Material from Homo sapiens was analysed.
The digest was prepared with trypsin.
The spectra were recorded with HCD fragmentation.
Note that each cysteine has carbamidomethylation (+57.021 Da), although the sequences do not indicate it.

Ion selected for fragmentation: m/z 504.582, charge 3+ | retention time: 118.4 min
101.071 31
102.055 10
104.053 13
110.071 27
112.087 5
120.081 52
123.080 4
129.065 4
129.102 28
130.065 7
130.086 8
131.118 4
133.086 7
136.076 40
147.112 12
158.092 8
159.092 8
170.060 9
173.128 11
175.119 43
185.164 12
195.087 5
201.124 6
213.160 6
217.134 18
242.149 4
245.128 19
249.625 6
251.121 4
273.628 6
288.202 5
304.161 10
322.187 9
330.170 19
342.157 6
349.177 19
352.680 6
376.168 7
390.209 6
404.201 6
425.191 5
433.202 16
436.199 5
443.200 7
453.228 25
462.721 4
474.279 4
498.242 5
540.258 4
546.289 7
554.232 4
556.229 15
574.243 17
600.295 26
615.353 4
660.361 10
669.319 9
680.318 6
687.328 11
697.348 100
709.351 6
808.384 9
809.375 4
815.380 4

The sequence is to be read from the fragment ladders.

Precursor record: m/z 504.582 | charge 3+ | neutral mass 1510.724 Da.

y ions, from the C-terminus, starting at water plus a proton (19.018):
y1 175.119: +156.101 = R
y2 322.187: +147.068 = F
y3 453.228: +131.041 = M
y4 600.295: +147.067 = F
y5 697.348: +97.053 = P
From the final y ion to the full peptide (MH+): 814.38 = an unread stretch

b fragments, read from the N-terminus, starting with one proton (1.007):
b? 342.157: +341.150 = an unread stretch
b? 443.200: +101.043 = T
b? 574.243: +131.043 = M
b? 687.328: +113.085 = L/I
b? 815.380: +128.052 = Q

So far the sequence reads <gap 341.150>TMLQPFMFR, with masses in place of the unread parts. L is written for L/I.

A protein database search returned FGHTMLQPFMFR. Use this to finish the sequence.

The gap of 341.150 is FGH, calculated 341.149.
Calculated mass 1510.721 Da; observed 1510.724 Da.

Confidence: secure, 99%
Matched peaks: y5 at 697.348, immonium F at 120.081, y1 at 175.119, immonium Q at 101.071, immonium H at 110.071, y4 at 600.295, y3 at 453.228, int PF at 245.128, y5++ at 349.177, int PF-CO at 217.134, b5 at 574.243, b5-H2O at 556.229, immonium M at 104.053, b6 at 687.328, y2 at 322.187, b11++ at 669.319, y6-NH3 at 808.384, y1-NH3 at 158.092, b4 at 443.200, int PFM at 376.168, b3 at 342.157, y5-NH3 at 680.318, immonium R-NH3 at 112.087, b4-H2O at 425.191, int GH at 195.087, y3-NH3 at 436.199, int LQ at 242.149, b7 at 815.380